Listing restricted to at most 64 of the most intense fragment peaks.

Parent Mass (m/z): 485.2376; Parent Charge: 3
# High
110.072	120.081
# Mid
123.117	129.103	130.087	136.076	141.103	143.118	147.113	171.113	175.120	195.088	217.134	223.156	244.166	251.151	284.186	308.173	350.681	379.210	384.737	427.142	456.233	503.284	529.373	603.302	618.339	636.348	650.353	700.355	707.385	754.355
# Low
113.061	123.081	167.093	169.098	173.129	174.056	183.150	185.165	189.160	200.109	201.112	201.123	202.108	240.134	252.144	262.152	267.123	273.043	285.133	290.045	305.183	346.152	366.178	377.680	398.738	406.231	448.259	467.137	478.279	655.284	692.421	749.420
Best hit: VAW(+31.99)HIDPFGHSR [85%]
Modified residues: dioxidation on W3; Elemental formula: C66H92N20O18; Calculated mass: 1452.6898 Da; Precursor mass error: +0.8 ppm; Share of listed intensity explained: 39%; Bonds covered: 7 of 11; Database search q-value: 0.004; Protein match: Lysosomal alpha-mannosidase (MAN2B1, O00754); Location: 191-202; Protein's organism: Homo sapiens; Measured neutral mass: 1452.691 Da
Peak labels:
m/z 110.072: imm(H)
m/z 120.081: imm(F)
m/z 143.118: a2
m/z 171.113: b2
m/z 175.120: y1
m/z 200.109: y3++
m/z 262.152: y2
m/z 350.681: y6++
m/z 366.178: internal HID
m/z 377.680: b6++
m/z 456.233: y4
m/z 603.302: y5
m/z 700.355: y6
m/z 754.355: b6

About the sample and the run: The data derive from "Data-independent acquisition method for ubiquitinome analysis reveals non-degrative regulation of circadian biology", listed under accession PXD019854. Species: Homo sapiens. The sample: strain: U2OS; material: cells; treatment: MG132 (proteasome inhibitor); dose: 10 µM; time: 4 h; medium: DMEM with 10% fetal bovine serum; extract: diGly (K-ε-GG) antibody enrichment; fraction: pool P1. Protease used: trypsin. Instrument: Q Exactive, HCD.